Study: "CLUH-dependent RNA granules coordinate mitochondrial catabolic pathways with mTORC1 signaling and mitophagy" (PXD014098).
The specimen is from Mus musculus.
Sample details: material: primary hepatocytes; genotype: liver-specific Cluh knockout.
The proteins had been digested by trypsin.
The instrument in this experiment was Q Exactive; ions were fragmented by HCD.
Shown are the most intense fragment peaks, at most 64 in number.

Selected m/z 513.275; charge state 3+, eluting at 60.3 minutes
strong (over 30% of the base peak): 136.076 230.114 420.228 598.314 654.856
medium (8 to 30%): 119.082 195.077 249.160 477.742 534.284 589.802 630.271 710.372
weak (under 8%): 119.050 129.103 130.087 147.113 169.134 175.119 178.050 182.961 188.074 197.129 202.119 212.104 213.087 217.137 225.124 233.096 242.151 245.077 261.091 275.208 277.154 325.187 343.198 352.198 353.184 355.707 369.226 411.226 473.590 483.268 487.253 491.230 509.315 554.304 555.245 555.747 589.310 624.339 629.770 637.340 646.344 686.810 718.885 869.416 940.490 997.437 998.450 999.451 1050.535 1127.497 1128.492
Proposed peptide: TQLQLDERANPPR
Confidence: 0.99
Mods: none
Backbone bonds with an ion: 11 of 12
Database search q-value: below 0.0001
Taxon: Mus musculus
Observed mass: 1536.803 Da
Identified fragments:
* 654.856 = y11++
* 420.228 = y7++
* 598.314 = y10++
* 230.114 = b2
* 534.284 = y9++
* 710.372 = y12-NH3++
* 589.802 = y10-NH3++
* 477.742 = y8++
* 355.707 = y6++
* 369.226 = y3
* 718.885 = y12++
* 242.151 = int QL
* 589.310 = y10-H2O++
* 343.198 = b3
* 212.104 = b2-H2O
* 175.119 = y1
* 352.198 = y3-NH3
* 1050.535 = y9-NH3
* 411.226 = y7-H2O++
* 202.119 = a2
* 554.304 = y5
* 325.187 = b3-H2O
* 646.344 = y11-NH3++
* 245.077 = int DE
* 483.268 = y4
* 213.087 = b2-NH3